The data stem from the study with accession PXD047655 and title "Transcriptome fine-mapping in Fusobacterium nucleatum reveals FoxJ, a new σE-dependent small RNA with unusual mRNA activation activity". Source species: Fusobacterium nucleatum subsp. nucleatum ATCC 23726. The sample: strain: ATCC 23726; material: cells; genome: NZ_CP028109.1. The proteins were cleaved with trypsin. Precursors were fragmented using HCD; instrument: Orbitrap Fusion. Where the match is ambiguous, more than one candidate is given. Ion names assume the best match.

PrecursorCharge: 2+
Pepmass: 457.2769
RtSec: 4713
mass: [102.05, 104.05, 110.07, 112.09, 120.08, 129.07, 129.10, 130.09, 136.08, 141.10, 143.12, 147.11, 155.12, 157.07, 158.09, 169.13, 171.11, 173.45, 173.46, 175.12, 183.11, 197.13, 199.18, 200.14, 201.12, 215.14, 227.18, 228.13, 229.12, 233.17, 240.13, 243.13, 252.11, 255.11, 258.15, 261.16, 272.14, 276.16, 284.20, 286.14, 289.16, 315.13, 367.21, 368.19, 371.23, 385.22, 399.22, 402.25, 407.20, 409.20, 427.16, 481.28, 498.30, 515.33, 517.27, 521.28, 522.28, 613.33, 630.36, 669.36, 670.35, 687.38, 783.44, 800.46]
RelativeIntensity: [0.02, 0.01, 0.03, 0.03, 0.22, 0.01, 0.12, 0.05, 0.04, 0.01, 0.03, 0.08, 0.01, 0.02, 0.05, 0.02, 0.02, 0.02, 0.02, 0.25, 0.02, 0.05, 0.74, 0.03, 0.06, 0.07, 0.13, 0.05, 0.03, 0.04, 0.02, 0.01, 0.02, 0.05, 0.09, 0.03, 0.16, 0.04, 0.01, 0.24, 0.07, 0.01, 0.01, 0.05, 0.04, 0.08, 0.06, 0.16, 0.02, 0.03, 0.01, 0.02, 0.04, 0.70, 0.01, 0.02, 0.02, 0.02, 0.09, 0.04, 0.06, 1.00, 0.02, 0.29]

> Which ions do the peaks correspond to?
y(1) 175.12
y(2) 289.16
y(3) 402.25
y(4) 515.33
y(5) 630.36
y(6) 687.38
y(7) 800.46
b(2) 227.18
b(3) 284.20
b(4) 399.22
y(1)-NH3 158.09
y(2)-NH3 272.14
y(3)-NH3 385.22
y(4)-NH3 498.30
y(5)-NH3 613.33
y(6)-H2O 669.36
y(6)-NH3 670.35
y(7)-NH3 783.44
a(2) 199.18
a(4) 371.23
int(LG-CO) 143.12
int(LG) 171.11
int(LN-CO) 200.14
int(DI-CO) 201.12
int(LN) 228.13
int(DI) 229.12
int(LGD) 286.14
immonium R-NH3 112.09

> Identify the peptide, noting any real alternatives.
LLGDILNR (confidence 99%)

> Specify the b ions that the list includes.
b2, b3 and b4.

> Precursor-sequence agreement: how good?
Error 0.0 ppm vs. calculated m/z 457.2769.

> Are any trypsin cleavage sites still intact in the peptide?
None were missed.

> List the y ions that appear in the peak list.
y1, y2, y3, y4, y5, y6 and y7.